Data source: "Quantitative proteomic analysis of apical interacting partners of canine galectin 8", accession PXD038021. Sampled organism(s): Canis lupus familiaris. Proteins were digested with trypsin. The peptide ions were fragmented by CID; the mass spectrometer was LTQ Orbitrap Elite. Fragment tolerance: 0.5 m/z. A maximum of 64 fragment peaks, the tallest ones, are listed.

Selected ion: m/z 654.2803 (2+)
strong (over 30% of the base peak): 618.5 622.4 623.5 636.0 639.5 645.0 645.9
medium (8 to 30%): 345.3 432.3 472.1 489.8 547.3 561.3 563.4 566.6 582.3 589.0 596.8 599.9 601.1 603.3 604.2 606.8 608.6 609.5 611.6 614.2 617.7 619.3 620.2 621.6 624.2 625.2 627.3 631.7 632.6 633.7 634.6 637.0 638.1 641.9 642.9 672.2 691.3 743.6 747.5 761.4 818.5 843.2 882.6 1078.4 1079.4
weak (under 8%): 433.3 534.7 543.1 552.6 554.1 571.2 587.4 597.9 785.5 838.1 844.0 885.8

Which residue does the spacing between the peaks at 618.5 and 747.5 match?
The match is glutamate (E): gap 129.0, residue mass 129.0.

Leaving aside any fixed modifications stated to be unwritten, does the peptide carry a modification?
Modified: yes (carbamidomethylation on C4).

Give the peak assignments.
345.3 = y3, 432.3 = y4, 433.3 = y4 iso1, 489.8 = y9 2+, 547.3 = y5, 561.3 = b5, 618.5 = y6, 619.3 = y6 iso1, 645.0 = precursor-H2O 2+, 747.5 = y7, 761.4 = b7, 818.5 = y8

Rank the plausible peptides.
#1 EAEC[+57.0215]AEADSGRL (confidence 0.99)